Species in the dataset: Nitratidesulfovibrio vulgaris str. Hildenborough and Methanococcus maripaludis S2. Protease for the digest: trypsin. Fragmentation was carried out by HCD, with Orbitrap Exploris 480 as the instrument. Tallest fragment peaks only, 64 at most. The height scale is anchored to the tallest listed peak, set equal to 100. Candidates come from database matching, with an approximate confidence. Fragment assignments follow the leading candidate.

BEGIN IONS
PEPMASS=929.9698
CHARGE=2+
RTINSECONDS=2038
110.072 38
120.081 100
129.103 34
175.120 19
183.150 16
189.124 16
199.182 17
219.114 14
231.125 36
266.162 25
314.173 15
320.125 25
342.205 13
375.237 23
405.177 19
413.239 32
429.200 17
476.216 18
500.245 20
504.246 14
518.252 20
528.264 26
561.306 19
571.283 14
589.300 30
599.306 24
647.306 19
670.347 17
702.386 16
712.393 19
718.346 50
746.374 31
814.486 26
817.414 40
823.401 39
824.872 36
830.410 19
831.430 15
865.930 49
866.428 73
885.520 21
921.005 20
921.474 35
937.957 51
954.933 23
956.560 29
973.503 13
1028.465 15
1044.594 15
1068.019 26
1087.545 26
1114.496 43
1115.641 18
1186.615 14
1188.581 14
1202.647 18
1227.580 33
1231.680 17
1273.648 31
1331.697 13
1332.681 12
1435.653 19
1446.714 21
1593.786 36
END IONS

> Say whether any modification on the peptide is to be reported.
No, none.

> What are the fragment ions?
- y1 +R, 175.120
- y3 +SI, 375.237
- y5 +AD, 561.306
- y9, 1044.594
- y11 +SA, 1202.647
- y12 +E, 1331.697
- y13 +D, 1446.714
- y14 +F, 1593.786
- y15(2+) +H, 865.930
- b2 +KH, 266.162
- b3 +F, 413.239
- b4 +D, 528.264
- prec-17(2+), 921.474
- int(ELA), 314.173
- int(ELAD), 429.200
- imm(H), 110.072
- imm(F), 120.081
- y15(2+) isotope, 866.428

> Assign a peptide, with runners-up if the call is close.
1. KHFDESALQELADSIR - 99%

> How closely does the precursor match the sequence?
Theoretical m/z = 929.9683, thus error = +1.6 ppm.

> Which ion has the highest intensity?
Peak at m/z 120.081, assigned imm(F): the immonium ion of phenylalanine.

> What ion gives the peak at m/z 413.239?
m/z 413.239 = b3; the first 3 residues (KHF), charge 1+.

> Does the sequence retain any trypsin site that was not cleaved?
Missed sites: 1, after K1.